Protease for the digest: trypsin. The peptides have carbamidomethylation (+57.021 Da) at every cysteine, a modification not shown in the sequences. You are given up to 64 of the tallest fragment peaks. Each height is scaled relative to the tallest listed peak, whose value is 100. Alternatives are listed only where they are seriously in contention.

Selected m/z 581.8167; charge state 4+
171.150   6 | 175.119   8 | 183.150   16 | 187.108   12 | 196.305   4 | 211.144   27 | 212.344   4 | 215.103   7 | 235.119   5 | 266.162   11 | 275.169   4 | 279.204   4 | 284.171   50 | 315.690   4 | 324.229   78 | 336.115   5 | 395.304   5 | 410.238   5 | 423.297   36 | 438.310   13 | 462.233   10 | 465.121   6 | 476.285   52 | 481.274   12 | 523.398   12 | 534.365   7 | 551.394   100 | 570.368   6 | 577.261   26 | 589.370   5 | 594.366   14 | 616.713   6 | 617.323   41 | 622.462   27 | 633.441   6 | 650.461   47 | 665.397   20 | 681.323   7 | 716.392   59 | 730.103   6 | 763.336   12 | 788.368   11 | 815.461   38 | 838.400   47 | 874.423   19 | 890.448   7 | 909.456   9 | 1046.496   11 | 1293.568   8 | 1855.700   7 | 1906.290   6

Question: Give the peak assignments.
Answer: 284.171 is y2 +HK; 838.400 is y6; 909.456 is y7 +A; 1046.496 is y8 +H; 681.323 is y10^2 +WE; 788.368 is y12^2 +DV; 438.310 is b4; 551.394 is b5 +L; 650.461 is b6 +V; 266.162 is y2-H2O; 211.144 is b2-NH3; 534.365 is b5-NH3; 633.441 is b6-NH3; 523.398 is a5; 324.229 is internal PLL; 423.297 is internal VPLL

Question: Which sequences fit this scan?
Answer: KVPLLVVDVWEHAYYIDHK (99%)

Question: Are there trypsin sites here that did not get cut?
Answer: Count: 1. Location: after K1.

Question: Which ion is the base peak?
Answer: Assignment for m/z 551.394: b5, i.e. the first 5 residues (KVPLL), charge 1+.

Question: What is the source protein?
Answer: Superoxide dismutase [Fe] (sodB, P43312, Helicobacter pylori), residues 149 to 167.